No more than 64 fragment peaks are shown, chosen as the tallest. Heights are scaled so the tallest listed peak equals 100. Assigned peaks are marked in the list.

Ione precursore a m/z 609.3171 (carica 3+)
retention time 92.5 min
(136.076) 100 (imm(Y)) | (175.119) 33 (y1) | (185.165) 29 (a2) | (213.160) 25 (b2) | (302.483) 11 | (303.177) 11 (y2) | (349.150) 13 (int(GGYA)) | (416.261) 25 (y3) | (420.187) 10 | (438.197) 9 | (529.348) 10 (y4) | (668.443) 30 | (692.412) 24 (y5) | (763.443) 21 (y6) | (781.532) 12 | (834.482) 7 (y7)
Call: IVEPFEGGYAAYILQR (0.65); else LVEPFEGGYAAYILQR (0.20)
The I/L forms fit the peaks equally well.

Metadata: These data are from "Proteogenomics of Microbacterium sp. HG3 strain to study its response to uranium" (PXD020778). Organism: Microbacterium sp. Recorded for this sample: strain: HG3. Enzyme used for proteolysis: trypsin. Source instrument: Q Exactive HF.